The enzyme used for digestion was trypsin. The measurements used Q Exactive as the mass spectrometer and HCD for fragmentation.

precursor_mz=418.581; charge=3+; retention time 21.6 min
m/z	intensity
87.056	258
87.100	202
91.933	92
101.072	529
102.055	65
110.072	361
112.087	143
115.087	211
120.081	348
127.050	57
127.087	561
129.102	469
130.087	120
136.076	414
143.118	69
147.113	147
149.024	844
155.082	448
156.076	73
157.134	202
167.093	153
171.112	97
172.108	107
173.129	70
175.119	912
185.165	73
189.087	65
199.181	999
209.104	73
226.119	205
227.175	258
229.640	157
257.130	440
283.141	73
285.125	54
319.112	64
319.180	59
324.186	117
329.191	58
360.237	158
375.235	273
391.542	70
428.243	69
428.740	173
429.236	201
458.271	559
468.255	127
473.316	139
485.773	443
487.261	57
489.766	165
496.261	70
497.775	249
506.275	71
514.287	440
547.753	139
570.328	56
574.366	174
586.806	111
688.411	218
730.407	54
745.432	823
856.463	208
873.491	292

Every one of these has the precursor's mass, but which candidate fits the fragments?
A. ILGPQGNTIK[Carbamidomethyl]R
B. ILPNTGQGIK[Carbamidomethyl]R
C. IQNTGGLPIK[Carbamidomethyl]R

A; ILGPQGNTIK[Carbamidomethyl]R.

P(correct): 90%
Fragment ions: 87.06 immonium N, 101.07 immonium Q, 112.09 immonium R-NH3, 172.11 y2-NH3^2, 175.12 y1, 199.18 a2, 227.18 b2, 283.14 int(GPQ), 324.19 y8^3, 360.24 y2, 428.24 y7-H2O^2, 428.74 y7-NH3^2, 473.32 y3, 485.77 y8^2, 514.29 y9^2, 574.37 y4, 688.41 y5, 745.43 y6, 856.46 y7-NH3, 873.49 y7